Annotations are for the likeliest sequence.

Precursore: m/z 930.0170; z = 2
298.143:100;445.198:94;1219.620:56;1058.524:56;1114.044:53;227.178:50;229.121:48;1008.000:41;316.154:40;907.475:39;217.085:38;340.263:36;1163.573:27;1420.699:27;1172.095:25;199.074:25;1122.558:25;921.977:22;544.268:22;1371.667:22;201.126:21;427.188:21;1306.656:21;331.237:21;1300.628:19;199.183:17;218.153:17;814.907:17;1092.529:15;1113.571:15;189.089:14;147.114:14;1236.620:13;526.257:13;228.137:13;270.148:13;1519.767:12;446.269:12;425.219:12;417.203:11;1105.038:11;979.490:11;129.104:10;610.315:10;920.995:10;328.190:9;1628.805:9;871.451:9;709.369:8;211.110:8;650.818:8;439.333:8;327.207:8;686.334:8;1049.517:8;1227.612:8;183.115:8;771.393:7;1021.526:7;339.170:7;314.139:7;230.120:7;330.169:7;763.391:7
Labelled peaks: y3 at 425.219 | y6 at 709.369 | y8 at 907.475 | y9 at 1021.526 | y10 at 1122.558 | y11 at 1219.620 | y11²⁺ at 610.315 | y12 at 1306.656 | y13 at 1420.699 | y14 at 1519.767 | b2 at 227.178 | b3 at 340.263 | b4 at 439.333 | a2 at 199.183 | int(IVN) at 327.207
Top hit: LIIVNSPTNPTGQVYSR, high
Molecular formula: C82H135N23O26; Monoisotopic mass: 1857.9949 Da; Intensity explained: 25%; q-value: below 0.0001; Measured neutral mass: 1858.019 Da; Order not fixed by the main ion series: P10-T11, G12-V14, Y15-R17

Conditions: Experimental condition: material: bacterial cells; medium: meat simulation medium; time: exponential growth phase. Protease for the digest: trypsin. Which instrument and fragmentation? Q Exactive HF-X and HCD.